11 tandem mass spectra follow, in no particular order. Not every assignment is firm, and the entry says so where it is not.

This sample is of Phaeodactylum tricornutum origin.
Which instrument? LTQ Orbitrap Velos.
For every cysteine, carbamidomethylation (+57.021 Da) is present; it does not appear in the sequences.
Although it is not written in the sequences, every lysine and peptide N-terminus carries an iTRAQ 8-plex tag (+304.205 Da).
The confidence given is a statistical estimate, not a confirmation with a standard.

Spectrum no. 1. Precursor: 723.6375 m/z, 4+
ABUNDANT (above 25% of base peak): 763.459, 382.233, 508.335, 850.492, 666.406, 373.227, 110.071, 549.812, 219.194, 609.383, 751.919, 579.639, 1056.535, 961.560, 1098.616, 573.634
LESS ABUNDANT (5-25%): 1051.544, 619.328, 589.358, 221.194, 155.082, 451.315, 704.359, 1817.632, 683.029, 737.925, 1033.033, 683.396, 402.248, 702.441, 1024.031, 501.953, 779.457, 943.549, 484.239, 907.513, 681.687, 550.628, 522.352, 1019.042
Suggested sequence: NLGITSAHPGLHM(ox)SFTGSPGTGK
Confidence in the match: 99%
Molecular formula: C112[13C]14H203N35[15N]2O38S | Calculated mass: 2890.5221 Da | Bonds covered: 15 of 22
Peak assignments: y1 451.315, y2 508.335, y3 609.383, y4 666.406, y5 763.459, y5++ 382.233, y6 850.492, y7 907.513, b3 589.358, b4 702.441, b7 961.560, b8 1098.616, b8++ 549.812, b11++ 683.396, b12++ 751.919, b13+++ 550.628, b14+++ 579.639, y5-H2O++ 373.227, b7-H2O 943.549, b18-NH3++ 1056.535, int PG 155.082, H immonium 110.071

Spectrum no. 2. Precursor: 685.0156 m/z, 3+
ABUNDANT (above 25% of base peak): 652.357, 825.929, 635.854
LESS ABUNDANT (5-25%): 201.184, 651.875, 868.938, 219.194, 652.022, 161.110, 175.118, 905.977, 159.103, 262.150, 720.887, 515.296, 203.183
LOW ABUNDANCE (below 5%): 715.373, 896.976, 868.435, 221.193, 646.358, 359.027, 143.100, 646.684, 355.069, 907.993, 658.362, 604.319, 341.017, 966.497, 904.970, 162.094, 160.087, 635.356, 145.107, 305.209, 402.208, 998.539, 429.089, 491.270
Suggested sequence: unassigned

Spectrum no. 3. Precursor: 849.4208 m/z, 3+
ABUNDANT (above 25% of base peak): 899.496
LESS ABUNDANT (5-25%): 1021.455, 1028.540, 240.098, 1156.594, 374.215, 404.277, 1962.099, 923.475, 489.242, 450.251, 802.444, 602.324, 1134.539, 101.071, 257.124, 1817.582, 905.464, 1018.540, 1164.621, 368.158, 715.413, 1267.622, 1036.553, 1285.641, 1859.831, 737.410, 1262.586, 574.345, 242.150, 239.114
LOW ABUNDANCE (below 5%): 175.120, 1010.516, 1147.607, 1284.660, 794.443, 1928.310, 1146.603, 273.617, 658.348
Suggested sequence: unassigned

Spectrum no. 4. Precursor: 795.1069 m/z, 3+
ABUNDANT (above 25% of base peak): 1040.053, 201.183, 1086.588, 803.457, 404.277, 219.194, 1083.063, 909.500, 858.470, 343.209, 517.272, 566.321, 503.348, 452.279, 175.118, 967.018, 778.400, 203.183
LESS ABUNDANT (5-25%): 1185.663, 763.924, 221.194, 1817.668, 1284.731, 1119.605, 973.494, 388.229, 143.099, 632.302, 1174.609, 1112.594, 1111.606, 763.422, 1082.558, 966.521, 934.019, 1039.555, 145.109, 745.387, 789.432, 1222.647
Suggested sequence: FNPDKSIDLIDEAAAR
Confidence in the match: 99%
Molecular formula: C91[13C]14H171N27[15N]2O33 | Calculated mass: 2382.3004 Da | Bonds covered: 11 of 15
Peak assignments: y1 175.118, y4 388.229, y5 517.272, y6 632.302, y7 745.387, y8 858.470, y9 973.494, y10 1086.588, y12++ 803.457, y14++ 909.500, y15++ 966.521, b1 452.279, b2 566.321, b4 778.400, b8++ 763.422, b11++ 934.019, p-NH3+++ 789.432, b8++ isotope 763.924

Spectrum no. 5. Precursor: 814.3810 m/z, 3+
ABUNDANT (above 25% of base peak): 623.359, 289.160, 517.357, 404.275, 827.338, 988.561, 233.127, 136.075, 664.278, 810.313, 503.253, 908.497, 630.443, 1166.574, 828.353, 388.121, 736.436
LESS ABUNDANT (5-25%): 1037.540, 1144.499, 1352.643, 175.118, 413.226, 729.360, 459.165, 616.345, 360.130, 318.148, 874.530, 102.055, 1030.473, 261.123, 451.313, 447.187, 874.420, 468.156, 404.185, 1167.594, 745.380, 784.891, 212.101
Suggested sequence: VLIEDNPNNSS(ph)EEIVDNR
Confidence in the match: 70%
Also possible: VLIEDNPNNS(ph)SEEIVDNR, 30%
Peak assignments under the best match: y1 175.118, y2 289.160, y3 404.185, y4 503.253, y5 616.345, y6 745.380, y7 874.420, b1 404.275, b2 517.357, b3 630.443, b6 988.561, y9-H3PO4 1030.473, y10-H3PO4 1144.499, E immonium 102.055

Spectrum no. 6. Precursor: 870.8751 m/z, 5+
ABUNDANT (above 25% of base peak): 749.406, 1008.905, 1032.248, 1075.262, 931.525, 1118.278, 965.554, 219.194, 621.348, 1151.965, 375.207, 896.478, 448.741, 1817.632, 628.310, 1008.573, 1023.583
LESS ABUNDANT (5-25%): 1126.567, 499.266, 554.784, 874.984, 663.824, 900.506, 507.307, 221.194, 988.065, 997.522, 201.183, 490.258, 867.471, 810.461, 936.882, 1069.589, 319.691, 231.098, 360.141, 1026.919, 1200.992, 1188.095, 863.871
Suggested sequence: TTNQFTEEAESSLKEAILESKEAFSKTN selected as M+1
Confidence in the match: 99%
Molecular formula: C162[13C]28H310N46[15N]4O64 | Calculated mass: 4348.3361 Da | Bonds covered: 15 of 27
Peak assignments: y5 900.506, y9++ 810.461, y10++ 874.984, y11++ 931.525, y12++ 988.065, y13++ 1023.583, y18+++ 965.554, y19+++ 1008.573, y20+++ 1032.248, y21+++ 1075.262, y22+++ 1118.278, y23+++ 1151.965, y24+++ 1200.992, b2 507.307, b3 621.348, b4 749.406, b5 896.478, b6 997.522, b7 1126.567, int TE 231.098, int TEE 360.141, y19+++ isotope 1008.905

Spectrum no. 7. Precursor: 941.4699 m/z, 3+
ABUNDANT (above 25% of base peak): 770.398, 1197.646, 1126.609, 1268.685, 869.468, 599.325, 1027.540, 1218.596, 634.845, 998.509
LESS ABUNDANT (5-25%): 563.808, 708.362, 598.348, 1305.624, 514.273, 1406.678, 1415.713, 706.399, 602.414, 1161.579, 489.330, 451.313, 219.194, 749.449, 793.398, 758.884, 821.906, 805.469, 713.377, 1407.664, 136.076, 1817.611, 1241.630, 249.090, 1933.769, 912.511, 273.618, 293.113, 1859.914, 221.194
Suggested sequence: ALLM(ox)YDVAAM(ox)TSGYEVGDM(ox)K selected as M+1
Confidence in the match: 99%
Molecular formula: C108[13C]14H197N27[15N]2O40S3 | Calculated mass: 2820.3845 Da | Bonds covered: 18 of 19
Peak assignments: y1 451.313, y2 598.348, y3 713.377, y4 770.398, y5 869.468, y6 998.509, y7 1161.579, y8 1218.596, y9 1305.624, y10 1406.678, b2 489.330, b3 602.414, b4 749.449, b5 912.511, b6 1027.540, b7 1126.609, b8 1197.646, b9 1268.685, b10 1415.713, y4-CH4SO 706.399, y5-CH4SO 805.469, y9-CH4SO 1241.630, int M(ox)T 249.090, int YE 293.113, Y immonium 136.076, y10 isotope 1407.664

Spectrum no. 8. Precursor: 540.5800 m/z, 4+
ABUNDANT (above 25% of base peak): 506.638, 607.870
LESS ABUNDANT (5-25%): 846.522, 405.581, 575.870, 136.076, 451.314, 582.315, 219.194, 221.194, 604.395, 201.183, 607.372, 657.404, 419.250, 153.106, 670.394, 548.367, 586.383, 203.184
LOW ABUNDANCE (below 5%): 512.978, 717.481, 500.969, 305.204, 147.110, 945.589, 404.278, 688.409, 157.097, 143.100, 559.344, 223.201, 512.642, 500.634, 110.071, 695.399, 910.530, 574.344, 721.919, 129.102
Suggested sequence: VLSIEVPSKM(ox)K
Confidence in the match: 98%
Molecular formula: C76[13C]21H171N22[15N]3O26S | Calculated mass: 2158.3163 Da | Bonds covered: 7 of 10
Peak assignments: y1 451.314, y4++ 559.344, y5++ 607.870, y5+++ 405.581, y6++ 657.404, y7++ 721.919, b1 404.278, b3 604.395, b4 717.481, b5 846.522, b6 945.589, y5-CH4SO++ 575.870, b3-H2O 586.383

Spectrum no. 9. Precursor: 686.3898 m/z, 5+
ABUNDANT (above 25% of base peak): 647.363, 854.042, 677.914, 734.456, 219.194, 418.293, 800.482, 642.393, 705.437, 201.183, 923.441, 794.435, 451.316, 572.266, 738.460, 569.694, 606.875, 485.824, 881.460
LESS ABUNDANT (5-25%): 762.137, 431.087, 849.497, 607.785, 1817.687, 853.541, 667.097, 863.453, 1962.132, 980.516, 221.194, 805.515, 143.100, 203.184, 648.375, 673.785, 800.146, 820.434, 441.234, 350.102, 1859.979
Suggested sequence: IGGDFSM(ox)DAVDKVLAANQSKK selected as M+1
Confidence in the match: 99%
Molecular formula: C122[13C]28H252N38[15N]4O45S | Calculated mass: 3425.9263 Da | Bonds covered: 15 of 20
Peak assignments: y1 451.316, y3++ 485.824, y5++ 606.875, y6++ 642.393, y7++ 677.914, y8++ 734.456, y10+++ 667.097, y11+++ 705.437, y12+++ 738.460, y13+++ 762.137, y14+++ 800.482, y15+++ 849.497, b1 418.293, b4 647.363, b5 794.435, b6 881.460, b13++ 980.516, b6-H2O 863.453, int SM(ox)D 350.102, b4 isotope 648.375

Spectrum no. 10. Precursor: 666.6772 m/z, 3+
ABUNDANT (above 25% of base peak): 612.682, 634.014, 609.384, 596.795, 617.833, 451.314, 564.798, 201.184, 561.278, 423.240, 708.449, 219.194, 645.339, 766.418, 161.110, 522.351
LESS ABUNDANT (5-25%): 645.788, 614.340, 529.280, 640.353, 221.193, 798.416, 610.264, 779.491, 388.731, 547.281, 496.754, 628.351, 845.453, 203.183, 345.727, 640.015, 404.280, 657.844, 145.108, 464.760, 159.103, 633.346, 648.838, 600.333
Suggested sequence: VRSES(ph)M(ox)EAVSAK
Confidence in the match: 95%
Molecular formula: C66[13C]14H141N22[15N]2O30PS | Calculated mass: 1997.0114 Da | Bonds covered: 7 of 11
Peak assignments: y1 451.314, y2 522.351, y3 609.384, y4 708.449, y5 779.491, b1 404.280, b4++ 388.731, b7++ 610.264, b8++ 645.788, y4-H2O++ 345.727, b5-H3PO4++ 423.240, b6-H3PO4++ 496.754, b7-H3PO4++ 561.278, b8-H3PO4++ 596.795, p-H3PO4+++ 634.014, p-CH4SO+++ 645.339

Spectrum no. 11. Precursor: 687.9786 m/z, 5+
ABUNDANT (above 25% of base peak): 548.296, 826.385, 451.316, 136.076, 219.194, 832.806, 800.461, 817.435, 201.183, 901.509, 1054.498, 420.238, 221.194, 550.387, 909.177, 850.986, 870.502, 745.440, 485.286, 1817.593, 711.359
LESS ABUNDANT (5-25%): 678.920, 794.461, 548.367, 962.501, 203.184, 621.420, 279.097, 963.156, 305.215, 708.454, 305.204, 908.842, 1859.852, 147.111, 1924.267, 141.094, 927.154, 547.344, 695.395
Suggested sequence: DQYDLDFKTTGADKDTSAVK selected as M+1
Confidence in the match: 99%
Molecular formula: C123[13C]28H244N36[15N]4O49 | Calculated mass: 3433.8652 Da | Bonds covered: 15 of 19
Peak assignments: y1 451.316, y2 550.387, y3 621.420, y4 708.454, y7++ 678.920, y10++ 800.461, y11++ 850.986, y12++ 901.509, y13+++ 745.440, y14+++ 794.461, y15+++ 832.806, y16+++ 870.502, y17+++ 908.842, b1 420.238, b2 548.296, b3 711.359, b4 826.385, b6 1054.498, b8++ 817.435, b18+++ 962.501, int YD 279.097, int DFK 695.395, Y immonium 136.076, whole tag 305.215, y17+++ isotope 909.177